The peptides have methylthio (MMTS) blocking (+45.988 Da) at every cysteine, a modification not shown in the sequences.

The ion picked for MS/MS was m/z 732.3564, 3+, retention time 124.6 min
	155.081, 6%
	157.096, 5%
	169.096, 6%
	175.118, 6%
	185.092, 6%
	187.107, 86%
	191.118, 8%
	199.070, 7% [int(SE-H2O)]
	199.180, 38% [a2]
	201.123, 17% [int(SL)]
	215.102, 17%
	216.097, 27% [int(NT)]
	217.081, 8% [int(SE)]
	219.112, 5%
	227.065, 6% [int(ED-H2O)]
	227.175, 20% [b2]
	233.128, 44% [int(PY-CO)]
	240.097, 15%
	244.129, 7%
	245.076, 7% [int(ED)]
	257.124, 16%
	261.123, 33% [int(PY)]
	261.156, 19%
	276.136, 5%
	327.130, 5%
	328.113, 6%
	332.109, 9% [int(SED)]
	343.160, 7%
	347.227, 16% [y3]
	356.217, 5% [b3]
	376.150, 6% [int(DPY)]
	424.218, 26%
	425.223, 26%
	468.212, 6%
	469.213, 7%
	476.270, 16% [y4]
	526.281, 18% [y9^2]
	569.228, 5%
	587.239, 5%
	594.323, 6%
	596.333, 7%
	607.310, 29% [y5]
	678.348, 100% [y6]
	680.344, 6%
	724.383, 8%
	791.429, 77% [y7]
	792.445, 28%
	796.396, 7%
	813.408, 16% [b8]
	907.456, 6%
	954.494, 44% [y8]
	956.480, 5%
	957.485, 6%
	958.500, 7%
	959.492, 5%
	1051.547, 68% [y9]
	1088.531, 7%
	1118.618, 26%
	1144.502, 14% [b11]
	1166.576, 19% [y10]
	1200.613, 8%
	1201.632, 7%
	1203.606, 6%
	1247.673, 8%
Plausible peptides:
#1 LIENTGNASEDPYIAMESLK (prob. 0.99)
Source protein: Ubiquitin fusion degradation protein 4 (UFD4, P33202)
Order taken from the database: N4-A8, S9-E10, S18-K20

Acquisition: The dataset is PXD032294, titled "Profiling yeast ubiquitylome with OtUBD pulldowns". The sample material stems from Saccharomyces cerevisiae. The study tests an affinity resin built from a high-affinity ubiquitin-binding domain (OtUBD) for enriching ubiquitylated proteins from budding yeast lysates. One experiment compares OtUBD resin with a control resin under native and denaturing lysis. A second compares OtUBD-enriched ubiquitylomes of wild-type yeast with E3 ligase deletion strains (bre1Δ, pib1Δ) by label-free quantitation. Experimental condition: material: whole cell lysate, affinity pulldown eluate; medium: YPD; time: mid-exponential phase. Proteolytic enzyme: trypsin. Instrument = Q Exactive.